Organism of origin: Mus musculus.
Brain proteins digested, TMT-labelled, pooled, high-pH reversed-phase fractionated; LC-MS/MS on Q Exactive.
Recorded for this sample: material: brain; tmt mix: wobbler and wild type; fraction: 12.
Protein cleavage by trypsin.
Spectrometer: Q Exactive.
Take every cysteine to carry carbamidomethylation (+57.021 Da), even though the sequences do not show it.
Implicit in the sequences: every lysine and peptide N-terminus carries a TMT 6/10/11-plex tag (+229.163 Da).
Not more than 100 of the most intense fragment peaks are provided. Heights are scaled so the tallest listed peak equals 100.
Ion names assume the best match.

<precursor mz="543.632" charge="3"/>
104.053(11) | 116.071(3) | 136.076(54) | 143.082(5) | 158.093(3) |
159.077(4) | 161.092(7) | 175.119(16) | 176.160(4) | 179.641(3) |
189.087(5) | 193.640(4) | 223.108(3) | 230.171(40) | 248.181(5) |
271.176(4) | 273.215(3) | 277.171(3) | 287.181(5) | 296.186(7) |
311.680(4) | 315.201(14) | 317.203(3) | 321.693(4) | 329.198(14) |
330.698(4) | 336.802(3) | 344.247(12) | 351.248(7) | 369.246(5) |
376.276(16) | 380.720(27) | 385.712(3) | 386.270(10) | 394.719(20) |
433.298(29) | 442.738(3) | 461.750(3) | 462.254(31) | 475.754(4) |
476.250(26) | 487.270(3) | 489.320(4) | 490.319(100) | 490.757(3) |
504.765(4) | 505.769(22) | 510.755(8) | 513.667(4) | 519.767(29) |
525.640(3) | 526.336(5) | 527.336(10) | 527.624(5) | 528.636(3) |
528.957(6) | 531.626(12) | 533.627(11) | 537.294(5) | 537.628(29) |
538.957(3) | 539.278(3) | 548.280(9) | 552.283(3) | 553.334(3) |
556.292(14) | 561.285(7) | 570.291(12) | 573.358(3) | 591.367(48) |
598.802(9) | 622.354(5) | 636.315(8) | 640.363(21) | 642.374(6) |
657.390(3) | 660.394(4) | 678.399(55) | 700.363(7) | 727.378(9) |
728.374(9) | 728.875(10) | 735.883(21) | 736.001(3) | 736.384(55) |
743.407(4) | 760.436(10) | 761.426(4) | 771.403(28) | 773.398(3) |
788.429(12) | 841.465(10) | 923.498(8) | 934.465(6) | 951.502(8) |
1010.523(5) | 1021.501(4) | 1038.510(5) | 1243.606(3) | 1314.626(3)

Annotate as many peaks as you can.
y(1)+ +K = 376.276, y(2)+ +G = 433.298, y(3)+ +G = 490.319, y(4)+ +T = 591.367, y(4)++ = 296.186, y(5)+ +S = 678.399, y(6)+ +Y = 841.465, b(1)+ +R = 386.270, b(1)++ = 193.640, b(4)+ +PSS = 657.390, b(4)++ = 329.198, b(5)+ +M = 788.429, b(5)++ = 394.719, b(6)+ +Y = 951.502, b(6)++ = 476.250, b(7)++ +S = 519.767, b(8)++ +T = 570.291, b(9)++ +G = 598.802, y(4)-H2O+ = 573.358, y(4)-H2O++ = 287.181, y(5)-H2O+ = 660.394, y(5)-H2O++ = 330.698, b(3)-NH3+ = 553.334, b(3)-NH3++ = 277.171, b(4)-NH3+ = 640.363, b(5)-NH3+ = 771.403, b(5)-H2O++ = 385.712, b(6)-NH3+ = 934.465, b(7)-NH3+ = 1021.501, b(7)-H2O++ = 510.755, b(8)-H2O++ = 561.285, a(5)+ = 760.436, a(6)+ = 923.498, parent-H2O+++ = 537.628, internal TG = 159.077, internal ST-CO = 161.092, internal ST = 189.087, imm(M) = 104.053, imm(Y) = 136.076, whole tag = 230.171

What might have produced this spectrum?
RPSSMYSTGGK
How sure: 99%
Not ruled out: nothing close